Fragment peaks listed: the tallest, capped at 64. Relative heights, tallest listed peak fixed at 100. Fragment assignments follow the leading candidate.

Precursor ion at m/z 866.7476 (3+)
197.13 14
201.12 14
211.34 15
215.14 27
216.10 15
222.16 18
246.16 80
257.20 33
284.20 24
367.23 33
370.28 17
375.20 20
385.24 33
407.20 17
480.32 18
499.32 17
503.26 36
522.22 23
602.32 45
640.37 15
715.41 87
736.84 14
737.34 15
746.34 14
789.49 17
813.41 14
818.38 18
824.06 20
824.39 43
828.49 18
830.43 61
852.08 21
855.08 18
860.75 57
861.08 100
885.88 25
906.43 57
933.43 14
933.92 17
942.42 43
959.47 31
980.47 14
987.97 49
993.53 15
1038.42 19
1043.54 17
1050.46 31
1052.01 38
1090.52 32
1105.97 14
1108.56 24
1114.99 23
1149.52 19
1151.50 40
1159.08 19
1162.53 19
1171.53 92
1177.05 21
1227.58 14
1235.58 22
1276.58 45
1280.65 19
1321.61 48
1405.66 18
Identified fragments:
int IS 201.12
int SQ 216.10
y2 246.16
b2 257.20
b3 370.28
y3 375.20
b4 499.32
y4 503.26
y5 602.32
b6 715.41
y7-NH3 813.41
y21^3+ 824.06
y21^3+ M+1 824.39
b7 828.49
y7 830.43
parent-H2O^3+ 860.75
parent-NH3^3+ 861.08
y15^2+ 885.88
b16-NH3^2+ 933.92
b16^2+ 942.42
y8 959.47
y18^2+ 1050.46
y9 1090.52
y19-H2O^2+ 1105.97
y19^2+ 1114.99
y20-H2O^2+ 1162.53
y20^2+ 1171.53
b20^2+ 1177.05
y21^2+ 1235.58
Candidate: KKLETDISQIQGEMEDIVQEAR plus a calcium ion in place of two protons (+37.947 Da), site not determined (90%)

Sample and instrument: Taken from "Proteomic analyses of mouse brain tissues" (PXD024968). Sample source (organism): Mus musculus. Protein cleavage by trypsin. Measured on Q Exactive HF (HCD).